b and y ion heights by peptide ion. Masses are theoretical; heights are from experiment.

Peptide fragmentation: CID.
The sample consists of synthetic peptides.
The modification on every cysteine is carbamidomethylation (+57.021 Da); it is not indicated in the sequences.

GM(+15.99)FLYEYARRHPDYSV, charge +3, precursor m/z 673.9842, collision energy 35
1) 1303.625 | 1 <b10>
2) 1147.524 | 1 <b9>
3) 1100.560 | 1 <y9>
4) 1029.522 | 1 <y8>
5) 991.423 | 1 <b8>
6) 981.962 | 1 <y15++>
7) 951.933 | 5 <b15++>
8) 920.386 | 3 <b7>
9) 908.444 | 100 <y14++>
10) 908.417 | 100 <b14++>
11) 873.421 | 1 <y7>
12) 834.910 | 62 <y13++>
13) 826.886 | 7 <b13++>
14) 778.368 | 69 <y12++>
15) 769.372 | 2 <b12++>
16) 757.323 | 1 <b6>
17) 720.846 | 6 <b11++>
18) 717.320 | 1 <y6>
19) 696.836 | 11 <y11++>
20) 652.316 | 1 <b10++>
21) 632.315 | 7 <y10++>
22) 628.280 | 2 <b5>
23) 580.261 | 5 <y5>
24) 574.266 | 1 <b9++>
25) 550.783 | 1 <y9++>
26) 515.265 | 1 <y8++>
27) 483.209 | 1 <y4>
28) 465.217 | 3 <b4>
29) 437.214 | 3 <y7++>
30) 368.182 | 1 <y3>
31) 359.164 | 1 <y6++>
32) 352.133 | 8 <b3>
33) 205.118 | 3 <y2>
34) 205.064 | 3 <b2>

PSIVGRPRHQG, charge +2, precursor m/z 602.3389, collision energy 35
1) 1106.618 | 3 <y10>
2) 863.521 | 45 <b8>
3) 750.412 | 10 <y6>
4) 610.367 | 24 <b6>
5) 564.823 | 83 <b10++>
6) 553.812 | 100 <y10++>
7) 510.297 | 19 <y9++>
8) 500.794 | 54 <b9++>
9) 497.258 | 4 <y4>
10) 454.266 | 2 <b5>
11) 432.264 | 8 <b8++>
12) 404.220 | 5 <y7++>
13) 397.245 | 8 <b4>
14) 341.157 | 48 <y3>
15) 298.176 | 14 <b3>
16) 204.098 | 4 <y2>
17) 185.092 | 4 <b2>

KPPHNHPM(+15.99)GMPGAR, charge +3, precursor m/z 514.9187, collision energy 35
1) 1143.519 | 1 <b10>
2) 1083.482 | 1 <y10>
3) 1012.478 | 1 <b9>
4) 969.439 | 1 <y9>
5) 832.380 | 4 <y8>
6) 735.328 | 3 <y7>
7) 711.369 | 26 <b6>
8) 707.827 | 74 <y13++>
9) 684.819 | 8 <b13++>
10) 659.301 | 100 <y12++>
11) 649.300 | 1 <b12++>
12) 620.789 | 2 <b11++>
13) 610.774 | 28 <y11++>
14) 588.292 | 9 <y6>
15) 574.310 | 2 <b5>
16) 572.263 | 1 <b10++>
17) 542.245 | 6 <y10++>
18) 531.271 | 2 <y5>
19) 506.743 | 25 <b9++>
20) 485.223 | 8 <y9++>
21) 478.232 | 8 <b8++>
22) 460.267 | 3 <b4>
23) 416.694 | 77 <y8++>
24) 400.230 | 13 <y4>
25) 368.167 | 2 <y7++>
26) 356.188 | 3 <b6++>
27) 323.208 | 1 <b3>
28) 303.178 | 1 <y3>
29) 266.139 | 1 <y5++>
30) 246.156 | 1 <y2>
31) 230.637 | 1 <b4++>
32) 226.155 | 6 <b2>
33) 175.119 | 4 <y1>

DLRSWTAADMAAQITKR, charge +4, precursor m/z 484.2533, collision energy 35
1) 1033.546 | 1 <y9>
2) 1016.480 | 1 <b9>
3) 901.453 | 1 <b8>
4) 853.444 | 1 <y15++>
5) 830.416 | 9 <b7>
6) 816.396 | 1 <b15++>
7) 787.478 | 1 <y7>
8) 775.393 | 2 <y14++>
9) 765.872 | 40 <b14++>
10) 759.378 | 10 <b6>
11) 716.441 | 14 <y6>
12) 709.330 | 1 <b13++>
13) 658.331 | 9 <b5>
14) 638.838 | 38 <y12++>
15) 609.782 | 6 <b11++>
16) 606.993 | 7 <y16+++>
17) 588.314 | 100 <y11++>
18) 587.298 | 6 <b16+++>
19) 574.264 | 11 <b10++>
20) 569.298 | 16 <y15+++>
21) 552.795 | 74 <y10++>
22) 517.346 | 68 <y4>
23) 517.277 | 68 <y9++>
24) 517.265 | 68 <y14+++>
25) 508.743 | 9 <b9++>
26) 488.254 | 1 <y13+++>
27) 472.251 | 15 <b4>
28) 459.763 | 23 <y8++>
29) 451.230 | 55 <b8++>
30) 426.227 | 28 <y12+++>
31) 404.262 | 4 <y3>
32) 394.243 | 23 <y7++>
33) 392.545 | 43 <y11+++>
34) 385.219 | 7 <b3>
35) 380.193 | 34 <b6++>
36) 368.866 | 20 <y10+++>
37) 358.724 | 7 <y6++>
38) 345.187 | 5 <y9+++>
39) 329.669 | 17 <b5++>
40) 323.206 | 5 <y5++>
41) 306.845 | 4 <y8+++>
42) 303.214 | 30 <y2>
43) 263.164 | 1 <y7+++>
44) 259.176 | 1 <y4++>
45) 239.485 | 1 <y6+++>
46) 236.629 | 1 <b4++>
47) 229.118 | 4 <b2>
48) 215.806 | 1 <y5+++>
49) 175.119 | 7 <y1>
50) 173.120 | 2 <y4+++>
51) 152.111 | 1 <y2++>

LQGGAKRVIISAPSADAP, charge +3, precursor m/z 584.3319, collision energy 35
1) 1449.854 | 1 <b15>
2) 1194.732 | 1 <b12>
3) 1040.562 | 2 <y11>
4) 1036.663 | 2 <b10>
5) 941.494 | 1 <y10>
6) 923.578 | 1 <b9>
7) 828.410 | 4 <y9>
8) 819.452 | 19 <y17++>
9) 818.462 | 100 <b17++>
10) 810.494 | 9 <b8>
11) 782.944 | 21 <b16++>
12) 755.423 | 8 <y16++>
13) 725.430 | 7 <b15++>
14) 715.326 | 2 <y8>
15) 711.426 | 9 <b7>
16) 698.401 | 2 <y14++>
17) 662.883 | 4 <y13++>
18) 646.396 | 39 <b13++>
19) 628.294 | 2 <y7>
20) 598.835 | 4 <y12++>
21) 597.870 | 6 <b12++>
22) 562.351 | 28 <b11++>
23) 557.257 | 21 <y6>
24) 462.293 | 3 <b9++>
25) 460.204 | 10 <y5>
26) 427.230 | 1 <b5>
27) 405.751 | 1 <b8++>
28) 373.172 | 1 <y4>
29) 356.217 | 2 <b7++>
30) 356.193 | 2 <b4>
31) 302.135 | 1 <y3>
32) 299.171 | 2 <b3>
33) 278.166 | 1 <b6++>
34) 242.150 | 3 <b2>
35) 187.108 | 2 <y2>

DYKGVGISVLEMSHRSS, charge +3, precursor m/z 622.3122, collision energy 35
1) 1458.737 | 1 <y14>
2) 1401.715 | 1 <y13>
3) 1379.688 | 1 <b13>
4) 1302.647 | 1 <y12>
5) 1292.656 | 1 <b12>
6) 1245.626 | 1 <y11>
7) 1161.615 | 3 <b11>
8) 1132.542 | 4 <y10>
9) 1045.510 | 2 <y9>
10) 1032.572 | 2 <b10>
11) 946.441 | 12 <y8>
12) 919.488 | 10 <b9>
13) 875.451 | 2 <y16++>
14) 836.927 | 4 <b15++>
15) 833.357 | 29 <y7>
16) 820.420 | 6 <b8>
17) 793.920 | 29 <y15++>
18) 758.877 | 5 <b14++>
19) 733.388 | 6 <b7>
20) 729.872 | 100 <y14++>
21) 704.314 | 27 <y6>
22) 701.361 | 16 <y13++>
23) 690.347 | 2 <b13++>
24) 651.827 | 33 <y12++>
25) 581.311 | 13 <b11++>
26) 573.274 | 31 <y5>
27) 566.774 | 13 <y10++>
28) 563.282 | 11 <b5>
29) 523.258 | 7 <y9++>
30) 516.790 | 4 <b10++>
31) 486.242 | 15 <y4>
32) 473.724 | 8 <y8++>
33) 464.214 | 5 <b4>
34) 460.248 | 2 <b9++>
35) 417.182 | 3 <y7++>
36) 410.714 | 3 <b8++>
37) 407.193 | 2 <b3>
38) 367.198 | 1 <b7++>
39) 352.661 | 5 <y6++>
40) 349.183 | 7 <y3>
41) 310.656 | 1 <b6++>
42) 287.141 | 2 <y5++>
43) 282.145 | 1 <b5++>
44) 279.098 | 2 <b2>
45) 243.625 | 4 <y4++>
46) 232.611 | 1 <b4++>
47) 204.100 | 1 <b3++>
48) 193.082 | 1 <y2>
49) 175.095 | 1 <y3++>

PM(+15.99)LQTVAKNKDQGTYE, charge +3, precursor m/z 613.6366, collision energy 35
1) 1370.710 | 1 <b12>
2) 1353.664 | 1 <y12>
3) 1252.617 | 1 <y11>
4) 1242.651 | 1 <b11>
5) 1153.548 | 6 <y10>
6) 1127.624 | 1 <b10>
7) 1082.511 | 7 <y9>
8) 999.529 | 4 <b9>
9) 954.416 | 27 <y8>
10) 885.486 | 9 <b8>
11) 871.425 | 33 <y15++>
12) 846.425 | 53 <b15++>
13) 840.373 | 10 <y7>
14) 797.907 | 100 <y14++>
15) 764.893 | 56 <b14++>
16) 757.391 | 14 <b7>
17) 741.365 | 16 <y13++>
18) 714.369 | 11 <b13++>
19) 712.278 | 5 <y6>
20) 686.354 | 34 <b6>
21) 677.336 | 11 <y12++>
22) 626.812 | 3 <y11++>
23) 621.829 | 11 <b11++>
24) 597.251 | 24 <y5>
25) 587.286 | 24 <b5>
26) 577.278 | 8 <y10++>
27) 564.316 | 18 <b10++>
28) 541.759 | 13 <y9++>
29) 500.268 | 4 <b9++>
30) 486.238 | 23 <b4>
31) 477.712 | 4 <y8++>
32) 469.193 | 9 <y4>
33) 443.247 | 1 <b8++>
34) 420.690 | 1 <y7++>
35) 412.171 | 1 <y3>
36) 358.180 | 11 <b3>
37) 311.124 | 32 <y2>
38) 245.095 | 20 <b2>

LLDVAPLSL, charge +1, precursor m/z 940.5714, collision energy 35
1) 827.487 | 1 <y8>
2) 809.477 | 42 <b8>
3) 722.445 | 23 <b7>
4) 714.403 | 3 <y7>
5) 609.361 | 6 <b6>
6) 599.376 | 4 <y6>
7) 512.308 | 15 <b5>
8) 500.308 | 22 <y5>
9) 441.271 | 1 <b4>
10) 429.271 | 100 <y4>
11) 342.202 | 3 <b3>
12) 332.218 | 1 <y3>